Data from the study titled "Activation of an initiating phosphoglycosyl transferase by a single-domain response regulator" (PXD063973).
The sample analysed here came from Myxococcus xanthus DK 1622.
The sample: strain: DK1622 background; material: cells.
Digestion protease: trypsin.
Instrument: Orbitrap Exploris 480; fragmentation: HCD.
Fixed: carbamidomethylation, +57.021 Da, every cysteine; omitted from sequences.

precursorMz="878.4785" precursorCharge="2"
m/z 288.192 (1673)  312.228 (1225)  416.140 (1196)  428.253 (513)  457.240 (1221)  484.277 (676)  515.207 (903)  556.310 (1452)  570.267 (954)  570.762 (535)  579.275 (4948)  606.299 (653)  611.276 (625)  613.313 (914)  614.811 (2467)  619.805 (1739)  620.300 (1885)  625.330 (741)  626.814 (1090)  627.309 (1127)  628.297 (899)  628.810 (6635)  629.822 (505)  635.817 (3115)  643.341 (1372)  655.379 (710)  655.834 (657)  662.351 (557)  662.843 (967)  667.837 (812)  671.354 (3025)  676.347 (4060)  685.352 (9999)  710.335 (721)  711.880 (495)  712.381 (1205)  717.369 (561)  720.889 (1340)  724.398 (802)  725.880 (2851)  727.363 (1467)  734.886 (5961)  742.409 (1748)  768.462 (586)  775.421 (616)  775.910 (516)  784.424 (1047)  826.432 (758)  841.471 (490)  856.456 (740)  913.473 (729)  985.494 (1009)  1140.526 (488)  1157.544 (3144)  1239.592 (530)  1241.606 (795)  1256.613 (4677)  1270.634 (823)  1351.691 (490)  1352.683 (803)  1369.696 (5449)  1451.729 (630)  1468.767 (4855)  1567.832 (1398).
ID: VKEAQSVNEGDVLVVLG - very strong, 99%
PTMs: none; Molecular formula: C76H130N20O27; Calculated mass: 1754.9414 Da; Precursor error: +0.6 ppm; Bond coverage: 11 of 16; Protein match: Biotin/lipoic acid binding domain protein (MXAN_5594, Q1D0U0); Species: Myxococcus xanthus; Measured neutral mass: 1754.942 Da; Residues whose order the peaks leave open: V1-A4, G10-D11, L16-G17
Fragment assignments: {"685.352": "b13++", "628.810": "b12++", "734.886": "b14++", "1369.696": "b13", "579.275": "b11++", "1468.767": "b14", "1256.613": "b12", "676.347": "b13-H2O++", "1157.544": "b11", "725.880": "b14-H2O++", "620.300": "b12-NH3++", "742.409": "b7", "619.805": "b12-H2O++", "288.192": "y3", "556.310": "b5", "1567.832": "b15", "643.341": "b6", "312.228": "int(VLV)", "457.240": "int(KEAQ)", "416.140": "int(NEGD)", "784.424": "b15++", "985.494": "b9", "570.267": "b11-H2O++", "1352.683": "b13-H2O iso1", "724.398": "b7-H2O", "625.330": "b6-H2O", "856.456": "b8", "1451.729": "b14-NH3", "775.421": "b15-H2O++", "570.762": "b11-NH3++", "1239.592": "b12-NH3", "775.910": "b15-NH3++", "428.253": "b4", "1351.691": "b13-H2O", "1140.526": "b11-NH3"}